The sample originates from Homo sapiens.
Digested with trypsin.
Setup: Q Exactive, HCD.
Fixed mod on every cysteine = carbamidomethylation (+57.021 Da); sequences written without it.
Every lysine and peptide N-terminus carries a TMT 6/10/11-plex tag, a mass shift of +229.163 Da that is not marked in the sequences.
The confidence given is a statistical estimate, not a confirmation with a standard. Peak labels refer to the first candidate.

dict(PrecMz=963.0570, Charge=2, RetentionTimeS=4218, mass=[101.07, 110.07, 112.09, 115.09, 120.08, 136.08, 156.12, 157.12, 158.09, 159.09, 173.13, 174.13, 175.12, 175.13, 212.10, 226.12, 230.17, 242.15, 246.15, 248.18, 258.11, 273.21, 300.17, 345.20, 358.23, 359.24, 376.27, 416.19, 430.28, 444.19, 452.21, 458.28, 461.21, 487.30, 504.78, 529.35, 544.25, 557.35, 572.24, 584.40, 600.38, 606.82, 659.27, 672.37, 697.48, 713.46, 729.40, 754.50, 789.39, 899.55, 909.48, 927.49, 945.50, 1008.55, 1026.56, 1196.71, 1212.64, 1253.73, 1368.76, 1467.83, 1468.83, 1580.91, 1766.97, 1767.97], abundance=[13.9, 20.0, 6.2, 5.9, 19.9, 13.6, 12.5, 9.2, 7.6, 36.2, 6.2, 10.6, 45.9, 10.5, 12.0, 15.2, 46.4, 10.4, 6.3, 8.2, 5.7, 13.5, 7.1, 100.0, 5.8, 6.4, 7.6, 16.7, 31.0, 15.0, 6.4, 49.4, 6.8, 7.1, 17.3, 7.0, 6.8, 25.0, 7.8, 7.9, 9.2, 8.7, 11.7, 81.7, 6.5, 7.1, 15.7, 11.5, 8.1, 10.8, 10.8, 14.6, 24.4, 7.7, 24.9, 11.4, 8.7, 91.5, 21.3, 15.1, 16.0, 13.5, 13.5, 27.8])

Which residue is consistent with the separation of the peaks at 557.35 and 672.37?
The step is 115.02; aspartate (D) has residue mass 115.03 and matches it.

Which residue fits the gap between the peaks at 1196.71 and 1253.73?
Peak-to-peak difference 57.02; matches glycine (G), residue mass 57.02.

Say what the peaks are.
y1+ +R 175.12
y2+ +A 246.15
y3+ +L 359.24
y4+ +Q 487.30
y5+ +L 600.38
y6+ +L 713.46
y7+ +W 899.55
y10+ +PTV 1196.71
y11+ +G 1253.73
y12+ +D 1368.76
y13+ +V 1467.83
y14+ +I 1580.91
b1+ +D 345.20
b2+ +I 458.28
b3+ +V 557.35
b4+ +D 672.37
b5+ +G 729.40
b7+ +PT 927.49
b8+ +V 1026.56
b9+ +W 1212.64
y1-NH3+ 158.09
b7-H2O+ 909.48
b8-H2O+ 1008.55
a2+ 430.28
a3+ 529.35
internal LQ 242.15
internal WL 300.17
immonium Q 101.07
immonium R-NH3 112.09
immonium W 159.09
intact tag 230.17
y13+ M+1 1468.83

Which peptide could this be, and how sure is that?
DIVDGPTVWLLQLAR (secure)

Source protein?
F-box only protein 17 (FBXO17, Q96EF6), residues 51 to 65.

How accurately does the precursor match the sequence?
theoretical_mz=963.0565; error=+0.5 ppm.